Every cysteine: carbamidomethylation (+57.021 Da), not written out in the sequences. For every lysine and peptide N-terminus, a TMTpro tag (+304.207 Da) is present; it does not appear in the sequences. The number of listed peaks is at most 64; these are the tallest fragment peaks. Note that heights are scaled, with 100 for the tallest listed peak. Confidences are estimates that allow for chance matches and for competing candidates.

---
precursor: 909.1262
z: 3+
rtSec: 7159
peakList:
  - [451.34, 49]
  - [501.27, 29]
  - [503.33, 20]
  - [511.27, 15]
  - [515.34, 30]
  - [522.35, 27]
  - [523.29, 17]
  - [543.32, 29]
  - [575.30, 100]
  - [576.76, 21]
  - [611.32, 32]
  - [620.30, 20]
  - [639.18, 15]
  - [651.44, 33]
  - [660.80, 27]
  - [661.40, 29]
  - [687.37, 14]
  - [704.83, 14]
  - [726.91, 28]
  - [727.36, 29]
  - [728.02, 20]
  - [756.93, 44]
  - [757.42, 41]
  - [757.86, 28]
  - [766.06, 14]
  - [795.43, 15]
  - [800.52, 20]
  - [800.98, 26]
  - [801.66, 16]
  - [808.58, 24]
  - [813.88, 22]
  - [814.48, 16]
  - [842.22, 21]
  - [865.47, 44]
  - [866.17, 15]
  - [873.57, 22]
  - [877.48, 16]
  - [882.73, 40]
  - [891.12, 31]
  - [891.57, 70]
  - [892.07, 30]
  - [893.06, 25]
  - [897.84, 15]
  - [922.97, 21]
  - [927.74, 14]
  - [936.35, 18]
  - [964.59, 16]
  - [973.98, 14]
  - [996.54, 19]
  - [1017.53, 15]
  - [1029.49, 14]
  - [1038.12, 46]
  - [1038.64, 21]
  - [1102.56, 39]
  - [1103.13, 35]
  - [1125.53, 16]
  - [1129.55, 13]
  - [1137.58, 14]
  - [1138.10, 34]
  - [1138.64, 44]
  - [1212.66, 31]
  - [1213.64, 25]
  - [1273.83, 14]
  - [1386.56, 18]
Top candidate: LYHSEAFSVN[+0.9840]FEDTEEAK
ID confidence: medium
Neutral mass: 2724.357 Da
Annotation:
451.34 → y1 +K
522.35 → y2 +A
651.44 → y3 +E
996.54 → y6 +DTE
1125.53 → y7 +E
503.33 → b6++
576.76 → b7++ +F
620.30 → b8++ +S
727.36 → b10++ +VN[+0.9840]
800.98 → b11++ +F
865.47 → b12++ +E
922.97 → b13++ +D
1038.12 → b15++ +TE
1102.56 → b16++ +E
1138.10 → b17++ +A
964.59 → b14-H2O++

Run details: The specimen is from Macaca mulatta. Sample details: run type: fraction series; material: seminal fluid; mixed conditions: pre-THC, moderate THC, heavy THC and post-discontinuation samples plus pooled reference. The digesting enzyme was trypsin. Data were collected on Orbitrap Fusion. Low-resolution MS/MS; allow 0.5 m/z on fragment masses.